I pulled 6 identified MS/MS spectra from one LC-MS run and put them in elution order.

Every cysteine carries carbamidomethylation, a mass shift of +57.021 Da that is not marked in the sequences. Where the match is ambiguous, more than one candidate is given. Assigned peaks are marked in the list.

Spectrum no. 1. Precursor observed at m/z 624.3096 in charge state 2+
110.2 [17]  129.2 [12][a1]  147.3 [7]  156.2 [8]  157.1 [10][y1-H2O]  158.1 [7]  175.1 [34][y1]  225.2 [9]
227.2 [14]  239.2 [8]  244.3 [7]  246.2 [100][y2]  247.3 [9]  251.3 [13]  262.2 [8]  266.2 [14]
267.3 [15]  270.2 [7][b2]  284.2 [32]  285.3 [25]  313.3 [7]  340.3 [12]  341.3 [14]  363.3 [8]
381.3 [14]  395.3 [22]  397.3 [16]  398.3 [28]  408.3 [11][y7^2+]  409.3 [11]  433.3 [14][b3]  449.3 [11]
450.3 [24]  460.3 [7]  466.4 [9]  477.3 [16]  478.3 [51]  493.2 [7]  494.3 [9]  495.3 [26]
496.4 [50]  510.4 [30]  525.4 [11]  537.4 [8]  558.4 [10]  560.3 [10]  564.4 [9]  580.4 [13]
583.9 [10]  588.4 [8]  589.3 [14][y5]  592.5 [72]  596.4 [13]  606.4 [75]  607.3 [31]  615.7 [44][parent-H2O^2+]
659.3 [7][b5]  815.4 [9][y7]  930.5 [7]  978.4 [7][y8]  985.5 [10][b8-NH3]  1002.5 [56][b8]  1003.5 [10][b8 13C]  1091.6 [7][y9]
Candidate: RLYPENNDAR [very strong, 99%]
Molecular formula: C52H82N18O18; Calculated monoisotopic mass: 1246.6054 Da; Error: -0.6 ppm; Cleavages seen: 6 of 9; Stretches of unproven order: P4-E5, N6-D8

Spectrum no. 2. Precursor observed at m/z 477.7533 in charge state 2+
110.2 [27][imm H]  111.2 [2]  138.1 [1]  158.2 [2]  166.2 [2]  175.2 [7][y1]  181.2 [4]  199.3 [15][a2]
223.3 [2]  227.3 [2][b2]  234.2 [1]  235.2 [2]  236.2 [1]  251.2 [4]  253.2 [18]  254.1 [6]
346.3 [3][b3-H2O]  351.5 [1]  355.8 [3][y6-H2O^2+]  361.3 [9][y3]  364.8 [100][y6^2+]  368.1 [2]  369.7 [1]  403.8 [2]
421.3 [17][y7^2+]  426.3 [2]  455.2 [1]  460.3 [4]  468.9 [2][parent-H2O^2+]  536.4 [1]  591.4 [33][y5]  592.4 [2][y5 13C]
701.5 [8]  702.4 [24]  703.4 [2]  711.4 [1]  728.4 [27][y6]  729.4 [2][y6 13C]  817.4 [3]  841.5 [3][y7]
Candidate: LLHDDSVR [very strong, 99%]
Molecular formula: C40H67N13O14; Calculated monoisotopic mass: 953.4930 Da; Error: -1.0 ppm; Cleavages seen: 5 of 7; From protein: Putative radical SAM superfamily protein 1 (SPN3US_0163, G5DEQ6); Stretches of unproven order: S6-V7

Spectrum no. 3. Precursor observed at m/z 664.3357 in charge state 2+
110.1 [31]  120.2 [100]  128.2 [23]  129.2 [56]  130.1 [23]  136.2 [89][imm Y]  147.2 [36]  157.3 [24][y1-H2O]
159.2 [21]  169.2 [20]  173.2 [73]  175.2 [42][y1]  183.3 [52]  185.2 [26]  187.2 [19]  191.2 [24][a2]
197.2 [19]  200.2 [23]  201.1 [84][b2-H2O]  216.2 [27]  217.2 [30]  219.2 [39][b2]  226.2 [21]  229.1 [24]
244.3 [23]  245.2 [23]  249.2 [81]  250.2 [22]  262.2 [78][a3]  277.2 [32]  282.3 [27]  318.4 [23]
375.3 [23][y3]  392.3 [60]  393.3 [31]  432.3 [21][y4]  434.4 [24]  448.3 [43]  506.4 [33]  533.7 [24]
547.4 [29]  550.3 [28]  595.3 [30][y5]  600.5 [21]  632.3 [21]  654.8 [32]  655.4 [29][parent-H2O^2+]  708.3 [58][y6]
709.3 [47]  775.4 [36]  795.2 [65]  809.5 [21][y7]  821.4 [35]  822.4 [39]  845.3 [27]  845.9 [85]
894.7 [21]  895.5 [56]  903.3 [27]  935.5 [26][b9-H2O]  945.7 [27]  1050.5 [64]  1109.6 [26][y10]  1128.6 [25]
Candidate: FAADNTIYGSIR [very strong, 99%]
Molecular formula: C59H90N16O19; Calculated monoisotopic mass: 1326.6568 Da; Error: +0.0 ppm; Cleavages seen: 7 of 11; Stretches of unproven order: F1-A2, A3-N5, S10-I11

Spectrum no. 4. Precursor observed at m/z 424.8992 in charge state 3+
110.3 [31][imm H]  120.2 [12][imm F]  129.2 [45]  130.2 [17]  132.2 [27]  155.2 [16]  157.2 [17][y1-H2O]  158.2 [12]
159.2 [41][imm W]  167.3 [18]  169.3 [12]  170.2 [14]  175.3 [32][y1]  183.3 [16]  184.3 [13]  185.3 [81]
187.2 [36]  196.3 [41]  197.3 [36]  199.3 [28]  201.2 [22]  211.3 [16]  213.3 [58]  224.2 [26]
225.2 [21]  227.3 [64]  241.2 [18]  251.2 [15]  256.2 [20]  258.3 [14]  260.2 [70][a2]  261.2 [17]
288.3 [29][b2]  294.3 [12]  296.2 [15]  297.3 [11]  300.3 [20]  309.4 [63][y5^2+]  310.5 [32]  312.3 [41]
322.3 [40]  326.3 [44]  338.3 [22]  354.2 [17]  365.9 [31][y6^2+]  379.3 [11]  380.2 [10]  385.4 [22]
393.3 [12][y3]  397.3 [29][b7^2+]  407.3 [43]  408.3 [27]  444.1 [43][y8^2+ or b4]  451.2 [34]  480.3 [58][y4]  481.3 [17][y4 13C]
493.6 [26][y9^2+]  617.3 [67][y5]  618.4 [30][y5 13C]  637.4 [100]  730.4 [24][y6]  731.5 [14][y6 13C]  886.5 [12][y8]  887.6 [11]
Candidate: TWVGVIHSFAR [very strong, 99%]
Molecular formula: C60H89N17O14; Calculated monoisotopic mass: 1271.6775 Da; Error: -1.3 ppm; Cleavages seen: 7 of 10; Stretches of unproven order: T1-W2, G4-V5, F9-A10

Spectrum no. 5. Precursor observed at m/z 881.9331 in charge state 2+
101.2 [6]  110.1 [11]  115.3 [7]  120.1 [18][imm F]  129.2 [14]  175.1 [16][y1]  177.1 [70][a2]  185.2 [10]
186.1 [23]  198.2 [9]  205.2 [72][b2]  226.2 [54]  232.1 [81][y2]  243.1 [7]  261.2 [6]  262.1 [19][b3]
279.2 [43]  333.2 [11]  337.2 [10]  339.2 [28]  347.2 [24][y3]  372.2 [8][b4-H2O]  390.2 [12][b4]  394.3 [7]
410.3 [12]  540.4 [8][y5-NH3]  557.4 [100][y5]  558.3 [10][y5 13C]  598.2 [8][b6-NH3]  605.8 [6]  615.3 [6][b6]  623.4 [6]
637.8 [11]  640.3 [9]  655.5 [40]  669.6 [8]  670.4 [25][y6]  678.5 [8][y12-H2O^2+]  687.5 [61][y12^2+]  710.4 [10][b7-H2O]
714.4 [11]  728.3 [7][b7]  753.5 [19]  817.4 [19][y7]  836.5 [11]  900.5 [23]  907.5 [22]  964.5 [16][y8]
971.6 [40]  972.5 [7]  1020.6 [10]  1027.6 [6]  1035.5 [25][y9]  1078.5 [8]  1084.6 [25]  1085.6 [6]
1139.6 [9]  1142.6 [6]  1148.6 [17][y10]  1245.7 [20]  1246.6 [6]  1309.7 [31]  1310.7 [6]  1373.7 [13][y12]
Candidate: GFGQPQLAM(+15.99)M(+15.99)LPLDGR [very strong, 99%]
Molecular formula: C76H123N21O23S2; Calculated monoisotopic mass: 1761.8542 Da; Error: -1.5 ppm; Cleavages seen: 12 of 15; Stretches of unproven order: G1-F2, P5-Q6, P12-L13

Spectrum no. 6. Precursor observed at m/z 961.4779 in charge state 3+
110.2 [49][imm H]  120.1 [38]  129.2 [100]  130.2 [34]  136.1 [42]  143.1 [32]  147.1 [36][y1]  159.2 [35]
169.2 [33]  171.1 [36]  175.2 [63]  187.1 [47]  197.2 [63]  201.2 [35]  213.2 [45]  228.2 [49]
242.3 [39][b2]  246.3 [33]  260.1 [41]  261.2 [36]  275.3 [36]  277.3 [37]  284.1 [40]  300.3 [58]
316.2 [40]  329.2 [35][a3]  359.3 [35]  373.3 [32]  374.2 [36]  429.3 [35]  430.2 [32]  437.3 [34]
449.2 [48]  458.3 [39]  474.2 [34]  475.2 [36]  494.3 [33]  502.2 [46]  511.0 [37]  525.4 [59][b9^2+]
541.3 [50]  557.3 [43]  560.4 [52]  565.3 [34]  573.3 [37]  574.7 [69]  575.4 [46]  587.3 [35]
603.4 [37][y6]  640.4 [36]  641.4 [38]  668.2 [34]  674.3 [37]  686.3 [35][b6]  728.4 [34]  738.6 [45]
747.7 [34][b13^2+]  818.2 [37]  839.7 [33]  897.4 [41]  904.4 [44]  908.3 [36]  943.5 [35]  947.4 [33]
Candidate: KLDEEAPHEVMLTIDASTGQNAVSQAK [strong, 85%]
Molecular formula: C121H200N34O45S; Calculated monoisotopic mass: 2881.4128 Da; Error: -0.3 ppm; Cleavages seen: 6 of 26; Stretches of unproven order: K1-L2, D3-A6, P7-E9, V10-T13, I14-N21, A22-A26

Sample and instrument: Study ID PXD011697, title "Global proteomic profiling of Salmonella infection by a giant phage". Species sampled: Salmonella phage SPN3US. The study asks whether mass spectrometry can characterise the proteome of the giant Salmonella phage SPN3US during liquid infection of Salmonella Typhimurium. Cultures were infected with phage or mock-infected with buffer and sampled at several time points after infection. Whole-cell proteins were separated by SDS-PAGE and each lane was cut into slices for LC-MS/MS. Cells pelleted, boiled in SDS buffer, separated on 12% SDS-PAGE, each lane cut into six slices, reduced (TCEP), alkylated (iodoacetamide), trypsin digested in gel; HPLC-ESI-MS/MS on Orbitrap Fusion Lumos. The digesting enzyme was trypsin. Recorded on Orbitrap Fusion Lumos. MS2 resolution: low (0.5 m/z tolerance).